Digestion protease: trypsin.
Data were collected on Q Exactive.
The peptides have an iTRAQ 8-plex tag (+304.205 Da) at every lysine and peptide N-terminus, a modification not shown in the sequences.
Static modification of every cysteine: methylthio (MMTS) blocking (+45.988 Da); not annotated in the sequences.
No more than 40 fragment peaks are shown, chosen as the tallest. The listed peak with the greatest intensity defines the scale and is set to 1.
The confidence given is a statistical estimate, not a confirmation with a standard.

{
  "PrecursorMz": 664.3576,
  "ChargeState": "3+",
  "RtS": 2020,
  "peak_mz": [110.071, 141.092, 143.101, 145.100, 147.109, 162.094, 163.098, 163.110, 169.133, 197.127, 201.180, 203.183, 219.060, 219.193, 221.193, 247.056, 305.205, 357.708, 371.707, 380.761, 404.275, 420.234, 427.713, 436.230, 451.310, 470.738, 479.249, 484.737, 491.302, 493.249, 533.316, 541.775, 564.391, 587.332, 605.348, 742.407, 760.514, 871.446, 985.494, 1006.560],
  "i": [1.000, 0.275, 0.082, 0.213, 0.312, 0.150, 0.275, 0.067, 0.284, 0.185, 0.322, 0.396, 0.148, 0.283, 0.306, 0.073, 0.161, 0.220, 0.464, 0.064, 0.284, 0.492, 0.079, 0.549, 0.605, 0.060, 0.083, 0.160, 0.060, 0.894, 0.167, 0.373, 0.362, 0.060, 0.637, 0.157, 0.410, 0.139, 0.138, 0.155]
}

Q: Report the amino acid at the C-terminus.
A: Lysine (K)

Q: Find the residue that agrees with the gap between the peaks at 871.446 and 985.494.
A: Gap: 114.048 | Match: asparagine (N) | Residue mass: 114.043

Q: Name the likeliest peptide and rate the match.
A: VSNHENPCPVIK [near certain]

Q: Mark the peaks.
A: 110.071 is immonium H; 169.133 is internal-PV-CO; 197.127 is internal-PV; 219.060 is internal-PC-CO; 247.056 is internal-PC; 371.707 is b4(2+); 380.761 is y4(2+); 404.275 is b1; 427.713 is b5-NH3(2+); 436.230 is b5(2+); 451.310 is y1; 484.737 is b6-NH3(2+); 491.302 is b2; 493.249 is b6(2+); 541.775 is b7(2+); 564.391 is y2; 587.332 is b3-H2O; 605.348 is b3; 742.407 is b4; 760.514 is y4; 871.446 is b5; 985.494 is b6; 1006.560 is y6

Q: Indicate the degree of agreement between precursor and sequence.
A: Against the calculated m/z of 664.3603, the error is -4.0 ppm.

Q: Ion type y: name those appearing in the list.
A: y1, y2, y4 and y6.

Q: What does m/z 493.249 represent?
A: It is b6(2+) at m/z 493.249: the first 6 residues (VSNHEN), charge 2+.